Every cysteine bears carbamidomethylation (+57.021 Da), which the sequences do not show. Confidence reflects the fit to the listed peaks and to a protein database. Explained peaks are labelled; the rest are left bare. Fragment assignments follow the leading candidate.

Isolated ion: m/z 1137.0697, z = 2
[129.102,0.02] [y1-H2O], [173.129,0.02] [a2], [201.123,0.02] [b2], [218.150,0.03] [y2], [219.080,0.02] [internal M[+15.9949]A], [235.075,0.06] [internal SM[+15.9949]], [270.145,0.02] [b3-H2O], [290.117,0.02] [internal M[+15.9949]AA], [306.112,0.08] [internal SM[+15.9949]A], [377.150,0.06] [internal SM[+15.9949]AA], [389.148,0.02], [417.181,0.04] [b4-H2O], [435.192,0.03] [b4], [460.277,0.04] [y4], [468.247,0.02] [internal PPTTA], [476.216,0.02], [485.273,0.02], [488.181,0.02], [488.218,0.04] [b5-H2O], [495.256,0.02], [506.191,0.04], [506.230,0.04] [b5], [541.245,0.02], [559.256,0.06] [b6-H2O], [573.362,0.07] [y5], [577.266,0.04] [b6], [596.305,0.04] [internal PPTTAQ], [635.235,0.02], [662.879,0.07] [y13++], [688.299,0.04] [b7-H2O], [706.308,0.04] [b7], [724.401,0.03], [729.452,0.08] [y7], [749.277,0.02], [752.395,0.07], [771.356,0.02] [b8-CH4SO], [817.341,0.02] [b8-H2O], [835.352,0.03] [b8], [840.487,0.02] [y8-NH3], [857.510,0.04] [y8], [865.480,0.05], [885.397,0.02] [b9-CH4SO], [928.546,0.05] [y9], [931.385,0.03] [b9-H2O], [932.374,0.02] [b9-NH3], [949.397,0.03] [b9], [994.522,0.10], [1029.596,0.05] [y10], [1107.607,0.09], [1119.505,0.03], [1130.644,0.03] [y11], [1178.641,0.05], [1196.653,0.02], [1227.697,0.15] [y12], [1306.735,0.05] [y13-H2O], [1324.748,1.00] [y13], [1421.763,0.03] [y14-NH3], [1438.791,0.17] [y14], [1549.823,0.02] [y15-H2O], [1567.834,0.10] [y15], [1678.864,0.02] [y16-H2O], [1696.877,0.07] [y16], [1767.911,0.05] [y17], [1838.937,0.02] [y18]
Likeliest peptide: TVSM[+15.9949]AAEENPPTTAQGVLEIAK
Confidence: 0.99
Calculated mass: 2272.1257 Da
Mass error: -0.4 ppm
Explained intensity: 83%
Residues the ladder does not order: T1-V2, S3-M4, G16-V17, E19-I20, A21-K22

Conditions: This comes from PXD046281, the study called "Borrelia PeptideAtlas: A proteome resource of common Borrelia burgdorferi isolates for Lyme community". The sample comes from Borreliella burgdorferi. Experimental condition: run type: fraction series; strain: B31-5A4; extract: total proteome, high pH reversed-phase fractionation; fraction: fraction 12.